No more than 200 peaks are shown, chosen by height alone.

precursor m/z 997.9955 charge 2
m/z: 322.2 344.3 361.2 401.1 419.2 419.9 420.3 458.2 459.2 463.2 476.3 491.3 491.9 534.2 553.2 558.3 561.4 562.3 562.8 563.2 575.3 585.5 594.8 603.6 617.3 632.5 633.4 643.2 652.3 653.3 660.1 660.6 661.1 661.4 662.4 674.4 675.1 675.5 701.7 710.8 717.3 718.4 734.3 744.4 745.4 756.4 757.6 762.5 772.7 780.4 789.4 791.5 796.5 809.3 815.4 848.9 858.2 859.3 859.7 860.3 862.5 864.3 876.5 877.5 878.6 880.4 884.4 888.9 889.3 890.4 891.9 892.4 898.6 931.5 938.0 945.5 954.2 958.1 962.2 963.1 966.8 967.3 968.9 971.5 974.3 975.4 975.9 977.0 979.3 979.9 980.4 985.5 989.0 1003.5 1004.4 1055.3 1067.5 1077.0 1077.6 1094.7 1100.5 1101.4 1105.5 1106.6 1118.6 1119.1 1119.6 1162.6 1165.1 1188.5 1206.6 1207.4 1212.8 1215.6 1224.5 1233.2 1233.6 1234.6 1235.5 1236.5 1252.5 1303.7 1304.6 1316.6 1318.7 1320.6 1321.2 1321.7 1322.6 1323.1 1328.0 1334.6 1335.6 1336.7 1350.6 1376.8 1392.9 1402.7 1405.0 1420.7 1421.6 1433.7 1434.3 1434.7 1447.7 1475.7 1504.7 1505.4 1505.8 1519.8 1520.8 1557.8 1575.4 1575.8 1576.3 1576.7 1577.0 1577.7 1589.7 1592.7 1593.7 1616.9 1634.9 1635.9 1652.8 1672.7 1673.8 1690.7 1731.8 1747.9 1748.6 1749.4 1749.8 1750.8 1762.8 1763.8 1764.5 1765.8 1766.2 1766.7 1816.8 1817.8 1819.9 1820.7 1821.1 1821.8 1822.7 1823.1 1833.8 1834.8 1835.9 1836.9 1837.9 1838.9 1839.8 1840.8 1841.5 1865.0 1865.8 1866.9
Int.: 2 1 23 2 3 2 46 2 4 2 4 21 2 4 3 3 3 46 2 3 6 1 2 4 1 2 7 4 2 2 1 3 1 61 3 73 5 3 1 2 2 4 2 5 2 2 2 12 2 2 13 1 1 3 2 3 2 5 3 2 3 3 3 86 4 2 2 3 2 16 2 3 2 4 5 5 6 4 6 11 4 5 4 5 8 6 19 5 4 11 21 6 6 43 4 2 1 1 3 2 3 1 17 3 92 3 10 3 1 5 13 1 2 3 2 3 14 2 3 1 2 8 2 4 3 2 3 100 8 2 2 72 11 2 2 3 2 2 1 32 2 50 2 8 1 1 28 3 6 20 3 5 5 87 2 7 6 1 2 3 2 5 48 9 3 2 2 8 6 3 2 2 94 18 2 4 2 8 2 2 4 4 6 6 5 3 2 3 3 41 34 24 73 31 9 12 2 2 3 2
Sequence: (+304.21)-DAAVTDDLTDVVDDAR
Estimated probability: 99%
Runners-up: -
Cleavages seen: 14 of 15 | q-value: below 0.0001 | Source protein: Internalin, putative (KY5_5654, A0A291QGE2) | Protein positions: 512-527 | Organism: Streptomyces formicae
Interpreted peaks:
361.2 y3
476.3 y4
575.3 y5
674.4 y6
789.4 y7
890.4 y8
1003.5 y9
1118.6 y10
1233.6 y11
1334.6 y12
1433.7 y13
1504.7 y14
1575.8 y15
420.3 b1
491.3 b2
562.3 b3
661.4 b4
762.5 b5
877.5 b6
1105.5 b8
1206.6 b9
1321.7 b10
1420.7 b11
1519.8 b12
1634.9 b13
1749.8 b14
459.2 y4-NH3
558.3 y5-NH3
985.5 y9-H2O
1100.5 y10-H2O
1215.6 y11-H2O
1316.6 y12-H2O
1557.8 y15-H2O
744.4 b5-H2O
1303.7 b10-H2O
1402.7 b11-H2O
1616.9 b13-H2O
1731.8 b14-H2O
463.2 a2
633.4 a4
1077.6 a8
662.4 b4 isotope
745.4 b5-H2O isotope
878.6 b6 isotope
1004.4 y9 isotope
1101.4 y10-H2O isotope
1106.6 b8 isotope
1234.6 y11 isotope
1304.6 b10-H2O isotope
1322.6 b10 isotope
1335.6 y12 isotope
1421.6 b11 isotope
1520.8 b12 isotope
1635.9 b13 isotope
1750.8 b14 isotope

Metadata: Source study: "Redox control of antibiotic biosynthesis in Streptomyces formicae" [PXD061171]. Derived from Streptomyces formicae. Recorded for this sample: material: whole-cell biomass; medium: SFM agar; time: 5 days growth. Proteolysis was carried out with trypsin. Instrument: Orbitrap Eclipse; fragmentation: CID. Low-resolution MS/MS; allow 0.5 m/z on fragment masses.